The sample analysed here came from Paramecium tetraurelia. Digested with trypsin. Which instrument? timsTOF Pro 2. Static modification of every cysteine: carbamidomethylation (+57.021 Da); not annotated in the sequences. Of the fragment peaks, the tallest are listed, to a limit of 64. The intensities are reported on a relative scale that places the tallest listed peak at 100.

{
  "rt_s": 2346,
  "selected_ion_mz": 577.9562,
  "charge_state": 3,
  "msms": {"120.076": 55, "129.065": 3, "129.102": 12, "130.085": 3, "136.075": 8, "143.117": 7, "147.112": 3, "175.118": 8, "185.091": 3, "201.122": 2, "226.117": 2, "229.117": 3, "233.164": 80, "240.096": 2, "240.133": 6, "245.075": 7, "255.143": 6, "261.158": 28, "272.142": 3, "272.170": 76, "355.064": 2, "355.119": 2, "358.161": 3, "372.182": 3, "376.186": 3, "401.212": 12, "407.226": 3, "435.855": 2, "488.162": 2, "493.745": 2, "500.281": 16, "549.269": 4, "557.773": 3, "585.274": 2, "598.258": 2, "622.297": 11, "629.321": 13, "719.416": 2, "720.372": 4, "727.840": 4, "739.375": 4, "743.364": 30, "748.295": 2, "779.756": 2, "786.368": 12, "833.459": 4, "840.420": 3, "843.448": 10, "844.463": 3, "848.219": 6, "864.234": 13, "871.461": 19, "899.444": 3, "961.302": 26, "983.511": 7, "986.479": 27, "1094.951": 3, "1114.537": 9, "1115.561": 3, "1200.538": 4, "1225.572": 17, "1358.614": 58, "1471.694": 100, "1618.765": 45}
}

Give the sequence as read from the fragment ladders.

The neutral mass of the precursor (m/z 577.9562, 3+) is 1730.847 Da.

y series, read from the C-terminus, starting from water plus a proton (19.018):
y1 175.118: +156.100 = R
y2 272.170: +97.052 = P
y3 401.212: +129.042 = E
y4 500.281: +99.069 = V
y5 629.321: +129.040 = E
y6 743.364: +114.043 = N
y7 871.461: +128.097 = K
y8 986.479: +115.018 = D
y9 1114.537: +128.058 = Q
y11 1358.614: +244.077 = tentatively D + E, or M(+15.99) + P, order unknown
y12 1471.694: +113.080 = L/I
y13 1618.765: +147.071 = F
Subtract the last y ion from the whole peptide (MH+): 113.09 = L/I

Partial sequence: LFL<244.077>QDKNEVEPR. Read L as L or I.

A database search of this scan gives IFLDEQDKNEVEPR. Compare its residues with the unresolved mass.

DE weighs 244.070, for the gap of 244.077.
Calculated mass 1730.848 Da; observed 1730.847 Da.

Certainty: confident
Annotation: 175.12 y1; 272.17 y2; 401.21 y3; 500.28 y4; 629.32 y5; 743.36 y6; 372.18 y6^2; 871.46 y7; 986.48 y8; 493.75 y8^2; 1114.54 y9; 557.77 y9^2; 622.30 y10^2; 1358.61 y11; 1471.69 y12; 1618.77 y13; 261.16 b2; 255.14 y2-NH3; 549.27 y9-NH3^2; 1225.57 y10-H2O; 727.84 y12-NH3^2; 233.16 a2; 201.12 internal LD-CO; 229.12 internal LD; 245.08 internal DE; 358.16 internal LDE; 376.19 internal FLD; 488.16 internal DEQD